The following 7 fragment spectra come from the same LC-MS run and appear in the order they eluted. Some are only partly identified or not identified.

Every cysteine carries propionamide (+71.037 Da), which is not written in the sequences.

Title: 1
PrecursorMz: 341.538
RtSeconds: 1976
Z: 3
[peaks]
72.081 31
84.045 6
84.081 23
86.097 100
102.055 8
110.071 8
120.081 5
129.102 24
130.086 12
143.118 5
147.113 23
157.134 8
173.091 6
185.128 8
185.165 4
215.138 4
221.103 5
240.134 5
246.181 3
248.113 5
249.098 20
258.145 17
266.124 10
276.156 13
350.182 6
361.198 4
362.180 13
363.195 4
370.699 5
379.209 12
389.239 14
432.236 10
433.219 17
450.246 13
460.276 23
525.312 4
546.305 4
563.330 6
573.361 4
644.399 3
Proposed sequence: QHIALALEK
Estimated confidence: almost certain
Mods: none; Explained intensity: 82%
Matched peaks: imm(L/I) at 86.10 | y1-H2O at 129.10 | y1 at 147.11 | imm(K-NH3) at 84.08 | y4 at 460.28 | b2-NH3 at 249.10 | b4-NH3 at 433.22 | y2-H2O at 258.15 | y3 at 389.24 | y2 at 276.16 | b3-NH3 at 362.18 | b4 at 450.25 | b3 at 379.21 | y1-NH3 at 130.09 | b4-H2O at 432.24 | b2 at 266.12 | imm(H) at 110.07 | int IA-CO at 157.13 | int IA at 185.13 | imm(E) at 102.06 | imm(E-H2O) at 84.05 | b5 at 563.33 | b2-H2O at 248.11 | b5-NH3 at 546.31 | b3-H2O at 361.20 | y5 at 573.36 | y6 at 644.40

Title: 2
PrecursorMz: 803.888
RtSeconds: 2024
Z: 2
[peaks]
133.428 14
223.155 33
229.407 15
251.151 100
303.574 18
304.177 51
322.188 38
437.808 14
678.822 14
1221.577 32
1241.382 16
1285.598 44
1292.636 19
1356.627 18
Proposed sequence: HLAPGGTMVTYGGM[Oxidation]AK
Estimated confidence: less likely
Next best: HLAPGGTM[Oxidation]VTYGGMAK [less likely]
These differ only in where the modification sits.
Matched peaks (first sequence): b2 at 251.15 | b3-H2O at 304.18 | y13 at 1285.60 | b3 at 322.19 | a2 at 223.16 | y14-CH4SO at 1292.64 | y14 at 1356.63 | y14++ at 678.82

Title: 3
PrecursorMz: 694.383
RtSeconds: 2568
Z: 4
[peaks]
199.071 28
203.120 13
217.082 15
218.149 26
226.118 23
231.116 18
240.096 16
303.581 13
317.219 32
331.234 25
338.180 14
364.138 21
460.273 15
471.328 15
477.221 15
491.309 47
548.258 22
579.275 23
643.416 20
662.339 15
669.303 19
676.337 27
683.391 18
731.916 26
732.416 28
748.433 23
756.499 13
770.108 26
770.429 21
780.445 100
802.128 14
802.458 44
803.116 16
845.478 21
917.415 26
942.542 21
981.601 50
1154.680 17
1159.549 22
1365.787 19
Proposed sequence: DTGPPPPAAKPSVPPPSAEPQIATPVKK
Estimated confidence: highly likely
Mods: none; Explained intensity: 43%
Matched peaks: y15++ at 780.45 | y9 at 981.60 | y9++ at 491.31 | y14++ isotope at 732.42 | b2-H2O at 199.07 | y14++ at 731.92 | int PPPSAE at 579.28 | y6 at 643.42 | y13 at 1365.79 | y13++ at 683.39 | b2 at 217.08 | y4 at 471.33 | y24+++ at 802.13 | y7 at 756.50

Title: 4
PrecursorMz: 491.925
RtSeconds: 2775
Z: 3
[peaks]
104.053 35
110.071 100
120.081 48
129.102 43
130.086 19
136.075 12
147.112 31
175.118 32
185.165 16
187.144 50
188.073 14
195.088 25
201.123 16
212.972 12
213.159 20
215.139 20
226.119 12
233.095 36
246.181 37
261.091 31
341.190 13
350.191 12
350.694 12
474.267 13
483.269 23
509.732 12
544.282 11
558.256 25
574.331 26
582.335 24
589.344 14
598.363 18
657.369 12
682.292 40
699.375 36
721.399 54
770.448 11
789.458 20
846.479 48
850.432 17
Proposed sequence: [Gln->pyro-Glu]-QTFAHNPLLQHGK
Estimated confidence: more likely than not
Next best: QM[Oxidation]RDRNSQPVVK [less likely]
More than one peptide fits the precursor and some of the fragments.
Matched peaks (first sequence): imm(H) at 110.07 | imm(F) at 120.08 | y1-H2O at 129.10 | b6 at 682.29 | y1 at 147.11 | y5 at 582.34 | y1-NH3 at 130.09 | int PLLQH at 589.34 | y3 at 341.19

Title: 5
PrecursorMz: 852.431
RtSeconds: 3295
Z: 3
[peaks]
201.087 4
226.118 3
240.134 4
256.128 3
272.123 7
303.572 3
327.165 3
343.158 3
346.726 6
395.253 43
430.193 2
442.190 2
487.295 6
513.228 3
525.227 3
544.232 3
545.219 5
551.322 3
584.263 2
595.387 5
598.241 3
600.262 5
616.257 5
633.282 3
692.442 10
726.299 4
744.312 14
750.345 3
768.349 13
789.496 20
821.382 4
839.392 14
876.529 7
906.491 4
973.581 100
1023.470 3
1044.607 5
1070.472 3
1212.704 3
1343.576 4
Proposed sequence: AEAASDAQPSAASEGPAAPSPPPPLLR
Estimated confidence: almost certain
Mods: none; Explained intensity: 81%
Matched peaks: y9 at 973.58 | y7++ at 395.25 | y7 at 789.50 | b8 at 744.31 | y6 at 692.44 | y8 at 876.53 | b3 at 272.12 | y9++ at 487.30 | y6++ at 346.73 | b6 at 545.22 | y5 at 595.39 | y10 at 1044.61 | b7 at 616.26 | b8-H2O at 726.30 | b15 at 1343.58 | y19++ at 906.49 | b2 at 201.09 | int PAA at 240.13 | y12 at 1212.70 | int PSA at 256.13 | int QP at 226.12 | b7-H2O at 598.24 | b4 at 343.16 | int PSAA at 327.17 | b12 at 1070.47 | b5 at 430.19

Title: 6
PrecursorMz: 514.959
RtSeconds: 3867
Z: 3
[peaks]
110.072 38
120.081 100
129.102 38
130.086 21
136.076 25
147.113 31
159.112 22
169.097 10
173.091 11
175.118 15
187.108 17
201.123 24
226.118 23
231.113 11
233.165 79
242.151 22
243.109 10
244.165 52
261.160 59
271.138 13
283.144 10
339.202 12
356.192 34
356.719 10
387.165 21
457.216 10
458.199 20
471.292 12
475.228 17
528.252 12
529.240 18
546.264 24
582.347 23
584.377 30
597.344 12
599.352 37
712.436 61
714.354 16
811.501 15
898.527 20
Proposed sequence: QFQAAVSVIQNLPK
Estimated confidence: almost certain
Mods: none; Explained intensity: 64%
Matched peaks: imm(F) at 120.08 | y6 at 712.44 | y2 at 244.17 | y1-H2O at 129.10 | y5 at 599.35 | int IQN at 356.19 | y1 at 147.11 | b5 at 546.26 | int IQ at 242.15 | int VS-CO at 159.11 | y1-NH3 at 130.09 | b3-NH3 at 387.17 | b4-NH3 at 458.20 | y8 at 898.53 | b5-NH3 at 529.24 | b4 at 475.23 | int VS at 187.11 | b7-H2O at 714.35 | y7 at 811.50 | int QAA at 271.14 | y4 at 471.29 | b5-H2O at 528.25 | int QN at 243.11 | b4-H2O at 457.22 | int VS-H2O at 169.10 | y6++ at 356.72

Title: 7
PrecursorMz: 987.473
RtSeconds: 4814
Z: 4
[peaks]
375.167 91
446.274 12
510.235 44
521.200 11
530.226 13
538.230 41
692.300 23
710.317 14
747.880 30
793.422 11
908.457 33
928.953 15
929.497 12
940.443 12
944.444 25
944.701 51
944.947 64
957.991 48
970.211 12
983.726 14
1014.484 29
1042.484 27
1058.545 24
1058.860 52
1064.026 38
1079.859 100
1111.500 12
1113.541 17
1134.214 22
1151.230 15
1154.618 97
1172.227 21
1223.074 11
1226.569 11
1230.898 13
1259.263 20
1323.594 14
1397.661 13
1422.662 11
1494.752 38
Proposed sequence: ATPYNYPVPLRDDGNM[Oxidation]PDVPSHPQDPQGPSLEWLK
Estimated confidence: highly likely
Mods: oxidation on M16; Explained intensity: 61%
Matched peaks: y29+++ at 1079.86 | y10 at 1154.62 | int PYN at 375.17 | y17++ at 957.99 | int PYNY at 538.23 | y13 at 1494.75 | y19++ at 1064.03 | y16++ at 908.46 | y13++ at 747.88 | y27+++ at 1014.48 | y25+++ at 944.44 | b6-H2O at 692.30 | y30+++ at 1134.21 | y31+++ at 1172.23 | b6 at 710.32 | b5-NH3 at 530.23 | y3 at 446.27 | y8 at 929.50 | y22++ at 1223.07 | y32+++ at 1226.57

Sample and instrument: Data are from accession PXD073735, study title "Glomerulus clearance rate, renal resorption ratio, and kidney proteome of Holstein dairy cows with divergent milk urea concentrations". Species of origin: Bos taurus. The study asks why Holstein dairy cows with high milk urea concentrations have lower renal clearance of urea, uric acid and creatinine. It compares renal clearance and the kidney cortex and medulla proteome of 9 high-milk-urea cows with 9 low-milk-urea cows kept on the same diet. Protein digestion was performed with trypsin. Which instrument? Q Exactive HF.